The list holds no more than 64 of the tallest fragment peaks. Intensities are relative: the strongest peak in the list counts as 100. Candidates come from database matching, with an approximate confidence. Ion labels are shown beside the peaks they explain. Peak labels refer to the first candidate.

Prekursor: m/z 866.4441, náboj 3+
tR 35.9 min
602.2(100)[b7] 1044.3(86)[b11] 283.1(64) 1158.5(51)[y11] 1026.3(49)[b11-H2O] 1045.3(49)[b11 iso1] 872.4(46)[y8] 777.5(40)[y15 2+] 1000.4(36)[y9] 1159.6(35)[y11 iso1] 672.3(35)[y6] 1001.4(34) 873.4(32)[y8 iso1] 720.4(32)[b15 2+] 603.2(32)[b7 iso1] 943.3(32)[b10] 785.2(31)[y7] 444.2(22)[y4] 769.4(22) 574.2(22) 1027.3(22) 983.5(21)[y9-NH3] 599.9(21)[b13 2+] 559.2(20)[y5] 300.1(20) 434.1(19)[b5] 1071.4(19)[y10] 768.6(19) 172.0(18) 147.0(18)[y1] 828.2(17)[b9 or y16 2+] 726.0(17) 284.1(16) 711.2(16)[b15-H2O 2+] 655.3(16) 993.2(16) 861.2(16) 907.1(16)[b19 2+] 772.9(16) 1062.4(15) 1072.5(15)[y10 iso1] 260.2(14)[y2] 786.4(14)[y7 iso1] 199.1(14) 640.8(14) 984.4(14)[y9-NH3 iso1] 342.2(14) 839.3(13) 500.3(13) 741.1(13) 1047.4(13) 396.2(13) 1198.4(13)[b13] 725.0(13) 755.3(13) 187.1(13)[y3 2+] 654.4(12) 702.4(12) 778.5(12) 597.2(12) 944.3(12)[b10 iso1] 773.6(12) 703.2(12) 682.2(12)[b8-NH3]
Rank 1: (pyro)-QAHGGPAPEDTPGQLSAQSLIDAIIK
Assignment confidence: 99%
PTMs: cyclisation to pyroglutamate on the N-terminus; Formula: C113H181N31O39; Monoisotopic mass: 2596.3133 Da; Precursor mass error: -1.1 ppm; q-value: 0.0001; Neutral mass: 2596.310 Da

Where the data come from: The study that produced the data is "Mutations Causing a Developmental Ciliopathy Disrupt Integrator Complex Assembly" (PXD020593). The study covers Drosophila melanogaster and Homo sapiens. Experimental condition: strain: S2. Protein digestion was performed with trypsin. What were the spectra measured on? Orbitrap Fusion. Fragments were measured at unit resolution, so match them within 0.5 m/z.